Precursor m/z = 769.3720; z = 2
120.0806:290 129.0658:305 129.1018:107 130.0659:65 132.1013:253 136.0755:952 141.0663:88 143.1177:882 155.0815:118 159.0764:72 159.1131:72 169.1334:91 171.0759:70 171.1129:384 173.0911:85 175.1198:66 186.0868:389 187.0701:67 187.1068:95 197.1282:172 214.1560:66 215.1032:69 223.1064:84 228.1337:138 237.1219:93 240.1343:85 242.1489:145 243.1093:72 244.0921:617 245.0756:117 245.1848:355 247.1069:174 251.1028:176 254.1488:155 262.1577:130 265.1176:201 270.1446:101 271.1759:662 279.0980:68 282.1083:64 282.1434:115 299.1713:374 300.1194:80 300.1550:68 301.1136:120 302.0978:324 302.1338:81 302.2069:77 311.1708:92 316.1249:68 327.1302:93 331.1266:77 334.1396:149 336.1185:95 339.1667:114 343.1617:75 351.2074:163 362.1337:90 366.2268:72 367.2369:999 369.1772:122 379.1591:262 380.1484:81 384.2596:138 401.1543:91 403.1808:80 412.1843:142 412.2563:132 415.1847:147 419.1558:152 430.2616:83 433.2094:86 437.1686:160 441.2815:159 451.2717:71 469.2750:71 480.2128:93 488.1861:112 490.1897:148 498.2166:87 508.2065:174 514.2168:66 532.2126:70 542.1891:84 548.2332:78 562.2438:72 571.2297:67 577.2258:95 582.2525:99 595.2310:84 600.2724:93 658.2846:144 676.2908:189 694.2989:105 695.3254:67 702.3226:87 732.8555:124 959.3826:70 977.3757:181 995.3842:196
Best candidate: AGDYTSVDEGIGAGLL
Estimated confidence: confident, 99%
Molecular formula: C66H104N16O26; Matched intensity: 35%; Cleavages seen: 10 of 15; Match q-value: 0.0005; Source protein: Class I hydrophobin C (rodC, Q4WBR8); Location: 67-82; Measured neutral mass: 1536.729 Da; Peptide ends: one end was not made by the enzyme
Ions assigned:
y1+: 132.1013
y2+: 245.1848
y3+: 302.2069
y5+: 430.2616
b2+: 129.0658
b3+: 244.0921
b5+: 508.2065
b6+: 595.2310
b7+: 694.2989
b10+: 995.3842
b5-H2O+: 490.1897
b6-H2O+: 577.2258
b7-H2O+: 676.2908
b10-H2O+: 977.3757
int. GAG: 186.0868
int. GIG: 228.1337
int. IGA: 242.1489
int. EGI-H2O: 282.1434
int. GIGA: 299.1713
int. EGI: 300.1550
int. DEG: 302.0978
int. SVD: 302.1338
int. GDY: 336.1185
int. TSVD: 403.1808
imm. Y: 136.0755

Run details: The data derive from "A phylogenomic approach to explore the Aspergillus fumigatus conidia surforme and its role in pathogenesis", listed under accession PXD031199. Conditions of this sample: material: conidial surface peptides (trypsin shaving); medium: potato dextrose agar. The peptides result from digestion with trypsin. These spectra were measured on Q Exactive HF.